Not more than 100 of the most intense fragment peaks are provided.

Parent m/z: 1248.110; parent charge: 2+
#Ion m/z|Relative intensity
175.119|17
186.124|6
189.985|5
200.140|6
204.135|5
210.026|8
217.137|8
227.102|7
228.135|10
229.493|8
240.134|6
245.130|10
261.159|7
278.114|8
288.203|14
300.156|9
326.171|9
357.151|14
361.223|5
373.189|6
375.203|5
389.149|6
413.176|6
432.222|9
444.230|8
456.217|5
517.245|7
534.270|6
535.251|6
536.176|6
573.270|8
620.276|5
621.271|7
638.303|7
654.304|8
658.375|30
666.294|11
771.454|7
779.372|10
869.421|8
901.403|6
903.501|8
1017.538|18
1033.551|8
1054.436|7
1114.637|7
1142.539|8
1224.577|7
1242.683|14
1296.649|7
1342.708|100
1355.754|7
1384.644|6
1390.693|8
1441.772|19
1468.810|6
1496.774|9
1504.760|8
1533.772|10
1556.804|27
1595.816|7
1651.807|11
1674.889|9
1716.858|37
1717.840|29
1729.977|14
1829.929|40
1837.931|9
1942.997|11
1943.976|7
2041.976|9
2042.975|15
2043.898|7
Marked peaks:
1342.708	y11
1829.929	y15
1556.804	y13
1441.772	y12
1017.538	y8
175.119	y1
288.203	y2
1942.997	y16
666.294	b6
779.372	b7
326.171	internal PLD
1054.436	b9
389.149	internal LC[Carbamidomethyl]D
536.176	b5-NH3
Suggested sequence: MGSYNILC[Carbamidomethyl]DVPLDMNEILEIR, fairly high, 90%
Modified residues: carbamidomethylation on C8; Calculated monoisotopic mass: 2494.1906 Da; Backbone bonds with an ion: 9 of 20; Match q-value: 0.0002; Measured neutral mass: 2494.205 Da; Order not shown by the fragments: M1-N5, P11-D13, M14-E19

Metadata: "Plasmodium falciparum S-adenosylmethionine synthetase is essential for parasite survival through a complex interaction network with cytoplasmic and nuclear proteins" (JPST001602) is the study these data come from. Experimental condition: organism: Plasmodium falciparum; strain: NF54; extract: streptavidin pull-down of biotinylated proteins; method: nanoLC-MS/MS Orbitrap Exploris 480 DDA positive mode. For digestion, trypsin was used. Peptide fragmentation: HCD.